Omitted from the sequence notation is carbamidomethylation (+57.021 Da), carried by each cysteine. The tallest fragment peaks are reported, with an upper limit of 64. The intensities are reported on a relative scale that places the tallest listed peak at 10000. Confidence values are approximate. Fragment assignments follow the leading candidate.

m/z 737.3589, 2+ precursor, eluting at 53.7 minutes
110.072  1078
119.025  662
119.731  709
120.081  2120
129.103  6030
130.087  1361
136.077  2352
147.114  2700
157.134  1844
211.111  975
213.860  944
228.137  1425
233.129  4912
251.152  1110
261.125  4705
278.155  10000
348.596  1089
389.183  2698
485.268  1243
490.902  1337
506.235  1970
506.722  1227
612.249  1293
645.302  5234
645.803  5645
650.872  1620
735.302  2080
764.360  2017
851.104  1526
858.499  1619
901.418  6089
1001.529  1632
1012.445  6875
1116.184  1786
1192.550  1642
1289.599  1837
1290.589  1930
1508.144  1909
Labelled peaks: y1 at 147.114, y2 at 278.155, y6 at 764.360, y7 at 901.418, y9 at 1192.550, y10 at 1289.599, y10^2 at 645.302, y1-H2O at 129.103, y1-NH3 at 130.087, y2-NH3 at 261.125, y8-NH3 at 1012.445, y8-H2O^2 at 506.235, y8-NH3^2 at 506.722, a2 at 157.134, int(HL) at 251.152, int(PYQ) at 389.183, immonium H at 110.072, immonium Y at 136.077, y10^2 M+1 at 645.803
Proposed peptide: LAPYQHLEEDMK
Match confidence: high, 99%
Chemical formula: C65H100N16O21S; Error: +4.3 ppm; Matched intensity: 68%; Bonds covered: 6 of 11; Protein: Microtubule-associated tumor suppressor candidate 2 (MTUS2, Q5JR59); Organism: Homo sapiens; Precursor neutral mass: 1472.703 Da; Order not shown by the fragments: L1-A2, Y4-Q5, L7-D10

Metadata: The sample derives from Homo sapiens. The data were collected using HCD fragmentation.